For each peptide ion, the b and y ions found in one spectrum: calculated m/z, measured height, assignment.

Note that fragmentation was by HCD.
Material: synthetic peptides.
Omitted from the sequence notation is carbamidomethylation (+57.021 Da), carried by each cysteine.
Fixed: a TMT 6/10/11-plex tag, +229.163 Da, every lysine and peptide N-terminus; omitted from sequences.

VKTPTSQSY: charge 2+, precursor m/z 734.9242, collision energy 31
182.081, 90 y1
269.113, 100 y2
329.239, 170 b1
397.172, 30 y3
493.326, 300 b5^2
536.842, 400 b6^2
600.871, 999 b7^2
644.387, 869 b8^2
682.304, 120 y6
686.497, 190 b2
783.352, 60 y7
787.544, 250 b3
985.645, 120 b5
1072.677, 150 b6
1140.610, 240 y8
1200.735, 70 b7

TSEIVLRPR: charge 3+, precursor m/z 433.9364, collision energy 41
175.119, 290 y1
271.182, 40 y4^2
272.172, 320 y2
320.716, 40 y5^2
331.218, 130 b1
377.258, 120 y6^2
418.250, 330 b2
441.780, 20 y7^2
485.296, 70 y8^2
514.819, 10 b7^2
541.357, 100 y4
547.292, 999 b3
640.425, 80 y5
660.377, 230 b4
753.509, 40 y6
759.445, 60 b5
872.529, 10 b6
882.552, 10 y7
969.584, 40 y8

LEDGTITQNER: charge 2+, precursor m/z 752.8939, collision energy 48
175.119, 999 y1
304.162, 210 y2
343.254, 430 b1
418.204, 130 y3
472.297, 280 b2
546.263, 80 y4
587.324, 669 b3
644.345, 400 b4
647.311, 110 y5
745.393, 679 b5
760.395, 80 y6
858.477, 90 b6
861.442, 70 y7
918.464, 460 y8
1033.491, 80 y9
1162.533, 70 y10

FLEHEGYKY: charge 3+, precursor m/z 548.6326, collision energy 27
182.081, 50 y1
377.239, 20 b1
378.716, 659 b4^2
443.237, 779 b5^2
444.737, 40 y5^2
471.748, 370 b6^2
490.323, 60 b2
513.266, 120 y6^2
553.279, 170 b7^2
577.788, 10 y7^2
619.365, 679 b3
702.402, 220 y3
756.424, 240 b4
759.424, 999 y4
885.467, 10 b5
888.466, 450 y5